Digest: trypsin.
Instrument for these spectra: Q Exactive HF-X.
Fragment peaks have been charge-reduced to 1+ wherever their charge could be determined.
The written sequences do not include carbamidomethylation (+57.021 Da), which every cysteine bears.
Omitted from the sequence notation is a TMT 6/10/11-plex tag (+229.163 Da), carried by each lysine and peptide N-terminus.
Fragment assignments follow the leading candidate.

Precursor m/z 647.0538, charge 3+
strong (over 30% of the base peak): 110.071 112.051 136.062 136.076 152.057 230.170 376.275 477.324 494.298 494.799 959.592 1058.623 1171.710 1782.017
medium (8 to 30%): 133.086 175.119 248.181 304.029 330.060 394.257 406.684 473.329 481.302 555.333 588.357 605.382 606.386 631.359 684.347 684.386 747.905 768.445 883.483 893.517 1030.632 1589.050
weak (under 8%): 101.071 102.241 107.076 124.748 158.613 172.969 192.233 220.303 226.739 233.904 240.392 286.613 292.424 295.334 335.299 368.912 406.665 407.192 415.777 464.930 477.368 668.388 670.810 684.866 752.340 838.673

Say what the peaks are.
{"101.071": "Q immonium", "136.076": "Y immonium", "230.170": "whole tag", "376.275": "y1", "394.257": "b3²⁺", "477.324": "y2", "494.298": "b5²⁺", "494.799": "b5²⁺+i", "588.357": "y3-NH3", "605.382": "y3", "768.445": "y4", "1030.632": "a6", "1058.623": "b6", "1171.710": "b7"}

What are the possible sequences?
KAEAEALYQTK
ID confidence: high
Could also be: none

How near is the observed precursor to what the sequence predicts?
Using the theoretical m/z of 647.0538, one obtains an error of +0.1 ppm.